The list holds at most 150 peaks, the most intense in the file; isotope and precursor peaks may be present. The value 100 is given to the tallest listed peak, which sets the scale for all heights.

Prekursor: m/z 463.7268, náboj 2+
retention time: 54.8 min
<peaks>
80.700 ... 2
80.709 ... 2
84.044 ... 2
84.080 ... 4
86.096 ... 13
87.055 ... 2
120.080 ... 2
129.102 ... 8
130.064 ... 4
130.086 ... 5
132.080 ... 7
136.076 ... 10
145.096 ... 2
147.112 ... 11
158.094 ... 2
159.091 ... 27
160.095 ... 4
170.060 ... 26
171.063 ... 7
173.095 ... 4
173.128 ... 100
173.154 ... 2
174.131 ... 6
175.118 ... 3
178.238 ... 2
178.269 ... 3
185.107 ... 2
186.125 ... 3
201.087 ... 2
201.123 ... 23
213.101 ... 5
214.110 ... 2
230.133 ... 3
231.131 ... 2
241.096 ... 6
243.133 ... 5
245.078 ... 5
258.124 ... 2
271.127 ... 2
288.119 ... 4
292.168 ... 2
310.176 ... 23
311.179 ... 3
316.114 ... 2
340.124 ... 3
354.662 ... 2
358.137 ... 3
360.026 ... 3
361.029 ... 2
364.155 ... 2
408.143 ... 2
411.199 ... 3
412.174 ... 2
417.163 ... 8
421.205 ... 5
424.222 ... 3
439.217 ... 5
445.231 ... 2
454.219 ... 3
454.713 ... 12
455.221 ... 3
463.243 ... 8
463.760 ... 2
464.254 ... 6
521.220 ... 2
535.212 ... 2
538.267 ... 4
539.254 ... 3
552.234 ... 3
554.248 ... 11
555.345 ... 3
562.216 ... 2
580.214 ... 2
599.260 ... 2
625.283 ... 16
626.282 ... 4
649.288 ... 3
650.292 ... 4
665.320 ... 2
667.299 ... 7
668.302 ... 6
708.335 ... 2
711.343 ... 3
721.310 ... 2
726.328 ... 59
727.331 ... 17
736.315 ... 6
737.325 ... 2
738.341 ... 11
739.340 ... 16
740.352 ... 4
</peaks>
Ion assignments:
y1 147.11
y2 310.18
y3 439.22
y4 554.25
y5 625.28
y6 726.33
b2 201.12
y1-H2O 129.10
y1-NH3 130.09
y3-H2O 421.21
y6-H2O^2+ 354.66
b6-H2O 599.26
a2 173.13
DE internal 245.08
TAD internal 288.12
ADE internal 316.11
DEY internal 408.14
TADE internal 417.16
immonium E-H2O 84.04
immonium K-NH3 84.08
immonium L/I 86.10
immonium Y 136.08
a2 M+1 174.13
y2 M+1 311.18
y5 M+1 626.28
y6 M+1 727.33
Call: SLTADEYK
Reliability: almost certain
Theoretical neutral mass: 925.4393 Da
Error: -0.2 ppm
Measured neutral mass: 925.439 Da
Stretches of unproven order: S1-L2

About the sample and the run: Sample details: organism: Saccharomyces cerevisiae. Peptides were generated by digestion with trypsin. Dissociation method: HCD.